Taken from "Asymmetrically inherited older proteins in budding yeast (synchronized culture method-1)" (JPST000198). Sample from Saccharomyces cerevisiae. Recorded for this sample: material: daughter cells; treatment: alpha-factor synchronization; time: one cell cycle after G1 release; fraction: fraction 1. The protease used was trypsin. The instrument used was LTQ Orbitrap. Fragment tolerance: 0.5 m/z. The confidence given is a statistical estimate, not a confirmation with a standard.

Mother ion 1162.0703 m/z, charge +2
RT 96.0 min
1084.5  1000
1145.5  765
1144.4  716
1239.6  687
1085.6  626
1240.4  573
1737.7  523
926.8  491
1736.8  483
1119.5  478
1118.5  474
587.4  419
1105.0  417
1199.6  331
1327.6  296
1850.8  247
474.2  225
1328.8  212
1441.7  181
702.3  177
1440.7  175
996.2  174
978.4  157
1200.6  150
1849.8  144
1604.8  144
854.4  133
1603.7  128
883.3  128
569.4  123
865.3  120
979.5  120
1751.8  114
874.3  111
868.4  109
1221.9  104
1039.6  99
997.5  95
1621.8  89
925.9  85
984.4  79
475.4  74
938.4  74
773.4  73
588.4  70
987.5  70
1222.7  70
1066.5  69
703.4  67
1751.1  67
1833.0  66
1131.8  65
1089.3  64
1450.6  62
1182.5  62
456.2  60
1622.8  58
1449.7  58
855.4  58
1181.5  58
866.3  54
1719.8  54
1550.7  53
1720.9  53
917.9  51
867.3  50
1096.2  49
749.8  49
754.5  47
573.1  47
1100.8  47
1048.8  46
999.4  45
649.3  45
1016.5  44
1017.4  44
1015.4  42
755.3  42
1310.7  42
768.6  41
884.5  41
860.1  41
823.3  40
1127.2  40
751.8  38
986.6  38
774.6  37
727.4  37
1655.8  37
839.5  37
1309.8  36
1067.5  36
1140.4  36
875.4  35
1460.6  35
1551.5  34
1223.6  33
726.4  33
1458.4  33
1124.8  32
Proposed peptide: DLQDTFYIKDPLTADLPDDK - 99%
Formula: C104H159N23O37
Precursor mass error: -0.3 ppm
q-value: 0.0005
Protein: Phenylalanine--tRNA ligase alpha subunit (FRS2, P15625)
Species: Saccharomyces cerevisiae
Measured neutral mass: 2322.126 Da
Stretches of unproven order: L2-D4, F6-Y7, P17-K20
Fragment ions: 1084.5 (y(10)+) | 1239.6 (b(10)+) | 1085.6 (y(10)+ isotope) | 1240.4 (b(10)+ isotope) | 1737.7 (b(15)+ isotope) | 926.8 (y(16)++) | 1736.8 (b(15)+) | 587.4 (y(5)+) | 1105.0 (y(19)++) | 1199.6 (y(11)+) | 1327.6 (y(12)+) | 474.2 (y(4)+) | 1328.8 (y(12)+ isotope) | 1441.7 (y(13)+ isotope) | 702.3 (y(6)+ or b(6)-H2O+) | 1440.7 (y(13)+) | 978.4 (b(8)-H2O+) | 1200.6 (y(11)+ isotope) | 1849.8 (b(16)+) | 1604.8 (b(14)-NH3+) | 1603.7 (y(14)+ or b(14)-H2O+) | 883.3 (b(7)+) | 569.4 (y(5)-H2O+) | 865.3 (b(7)-H2O+) | 979.5 (b(8)-H2O+ isotope) | 874.3 (y(8)+) | 1621.8 (b(14)+) | 475.4 (y(4)+ isotope) | 773.4 (y(7)+) | 588.4 (y(5)+ isotope) | 987.5 (y(9)+) | 1066.5 (y(10)-H2O+) | 1833.0 (b(16)-NH3+) | 1450.6 (b(12)+ isotope) | 1182.5 (y(11)-NH3+) | 456.2 (y(4)-H2O+) | 1622.8 (b(14)+ isotope) | 1449.7 (b(12)+) | 1181.5 (y(11)-H2O+) | 1719.8 (b(15)-NH3+) | 1550.7 (b(13)+) | 1720.9 (b(15)-NH3+ isotope) | 573.1 (b(5)+) | 1310.7 (y(12)-NH3+) | 774.6 (y(7)+ isotope) | 875.4 (y(8)+ isotope) | 1551.5 (b(13)+ isotope)